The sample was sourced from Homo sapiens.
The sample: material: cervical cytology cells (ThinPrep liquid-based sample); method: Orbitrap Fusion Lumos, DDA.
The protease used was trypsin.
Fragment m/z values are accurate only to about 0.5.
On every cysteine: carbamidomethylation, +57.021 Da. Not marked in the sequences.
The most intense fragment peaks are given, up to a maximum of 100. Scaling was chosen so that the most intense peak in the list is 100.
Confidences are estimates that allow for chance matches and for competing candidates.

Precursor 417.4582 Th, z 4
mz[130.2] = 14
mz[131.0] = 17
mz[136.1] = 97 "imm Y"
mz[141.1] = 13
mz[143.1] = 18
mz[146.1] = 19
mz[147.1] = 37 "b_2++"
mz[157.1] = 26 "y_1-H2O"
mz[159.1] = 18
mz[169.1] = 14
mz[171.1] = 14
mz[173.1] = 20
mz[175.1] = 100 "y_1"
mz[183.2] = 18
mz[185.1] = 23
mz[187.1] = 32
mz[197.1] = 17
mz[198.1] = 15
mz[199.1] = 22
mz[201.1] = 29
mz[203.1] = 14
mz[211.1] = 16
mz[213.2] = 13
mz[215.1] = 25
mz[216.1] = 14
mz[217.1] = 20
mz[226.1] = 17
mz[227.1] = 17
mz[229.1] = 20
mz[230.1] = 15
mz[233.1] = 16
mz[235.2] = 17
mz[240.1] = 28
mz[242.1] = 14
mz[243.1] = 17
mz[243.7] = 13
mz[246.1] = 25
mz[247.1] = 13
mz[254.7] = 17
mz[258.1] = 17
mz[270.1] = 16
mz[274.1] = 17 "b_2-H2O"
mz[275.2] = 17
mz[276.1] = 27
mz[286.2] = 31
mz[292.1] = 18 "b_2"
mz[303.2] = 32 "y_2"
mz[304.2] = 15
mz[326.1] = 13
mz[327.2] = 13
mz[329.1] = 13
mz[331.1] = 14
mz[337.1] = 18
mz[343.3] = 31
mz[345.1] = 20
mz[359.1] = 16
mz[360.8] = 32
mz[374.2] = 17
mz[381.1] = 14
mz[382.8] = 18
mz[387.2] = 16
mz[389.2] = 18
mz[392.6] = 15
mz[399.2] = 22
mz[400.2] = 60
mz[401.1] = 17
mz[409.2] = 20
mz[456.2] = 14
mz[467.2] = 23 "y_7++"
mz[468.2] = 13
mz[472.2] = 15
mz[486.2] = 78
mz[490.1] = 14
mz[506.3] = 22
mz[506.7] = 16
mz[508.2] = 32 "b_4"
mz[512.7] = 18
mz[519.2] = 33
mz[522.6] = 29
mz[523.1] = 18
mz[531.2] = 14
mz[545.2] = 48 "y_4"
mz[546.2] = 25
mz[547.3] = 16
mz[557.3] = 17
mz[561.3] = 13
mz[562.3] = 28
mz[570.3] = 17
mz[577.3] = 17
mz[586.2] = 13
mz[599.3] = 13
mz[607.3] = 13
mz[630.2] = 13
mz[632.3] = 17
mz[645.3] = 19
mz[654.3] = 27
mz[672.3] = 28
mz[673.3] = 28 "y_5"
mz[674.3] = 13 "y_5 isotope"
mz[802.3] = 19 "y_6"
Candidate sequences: {"YKTDPEMEKELQR": "very strong"}
Modified residues: none | Mass error: +0.3 ppm | Bond coverage: 8 of 12 | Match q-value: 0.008 | Protein match: Periplakin (PPL, O60437) | Species: Homo sapiens | Stretches of unproven order: Y1-K2, T3-D4, P5-E6, E10-L11